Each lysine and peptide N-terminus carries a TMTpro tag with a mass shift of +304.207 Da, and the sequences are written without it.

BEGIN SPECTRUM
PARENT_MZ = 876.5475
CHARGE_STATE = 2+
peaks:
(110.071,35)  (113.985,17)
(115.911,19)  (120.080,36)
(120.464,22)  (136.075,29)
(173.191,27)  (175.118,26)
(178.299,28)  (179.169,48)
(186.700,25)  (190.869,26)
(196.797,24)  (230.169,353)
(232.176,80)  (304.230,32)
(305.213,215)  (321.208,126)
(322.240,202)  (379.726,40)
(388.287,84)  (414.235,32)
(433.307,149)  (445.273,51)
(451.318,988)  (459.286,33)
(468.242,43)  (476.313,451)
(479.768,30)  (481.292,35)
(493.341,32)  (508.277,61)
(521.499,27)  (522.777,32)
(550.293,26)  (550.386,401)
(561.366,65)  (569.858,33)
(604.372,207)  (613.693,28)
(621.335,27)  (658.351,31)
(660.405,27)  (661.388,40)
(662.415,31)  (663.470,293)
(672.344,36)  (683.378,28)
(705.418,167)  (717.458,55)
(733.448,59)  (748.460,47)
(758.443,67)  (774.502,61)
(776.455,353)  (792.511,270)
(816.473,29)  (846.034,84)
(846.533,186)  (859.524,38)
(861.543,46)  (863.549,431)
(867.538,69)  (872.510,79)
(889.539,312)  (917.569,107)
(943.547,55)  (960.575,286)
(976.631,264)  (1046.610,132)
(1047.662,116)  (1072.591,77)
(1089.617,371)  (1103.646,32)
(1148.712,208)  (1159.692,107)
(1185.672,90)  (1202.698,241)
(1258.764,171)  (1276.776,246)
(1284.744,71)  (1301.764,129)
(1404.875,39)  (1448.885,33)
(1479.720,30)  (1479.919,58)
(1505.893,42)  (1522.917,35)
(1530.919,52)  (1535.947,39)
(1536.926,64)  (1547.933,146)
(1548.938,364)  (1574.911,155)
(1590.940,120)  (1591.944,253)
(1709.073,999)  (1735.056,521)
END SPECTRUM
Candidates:
- ISRDLAELVK, possible, 60%
- ISRLDAELVK, unlikely, 15%
The peaks leave doubt about the order of one residue pair.
Fragment ions for the leading candidate:
tag ion: 305.213
y1-H2O: 433.307
b5++: 445.273
y1: 451.318
y2: 550.386
y3: 663.470
a4: 748.460
b4-H2O: 758.443
y4-H2O: 774.502
b4: 776.455
y4: 792.511
a5: 861.543
y5: 863.549
prec-H2O++: 867.538
b5-NH3: 872.510
b5: 889.539
b6-NH3: 943.547
b6: 960.575
y6: 976.631
b7-NH3: 1072.591
b7: 1089.617
b8-NH3: 1185.672
b8: 1202.698
b9-NH3: 1284.744
b9: 1301.764

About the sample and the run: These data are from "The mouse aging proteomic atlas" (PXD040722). The sample was obtained from Mus musculus. The sample: strain: C57BL/6J; genotype: wild type; mixed in run: ages 6, 15, 24 and 30 months. Digestion was done with trypsin. Instrument = Orbitrap Fusion Lumos.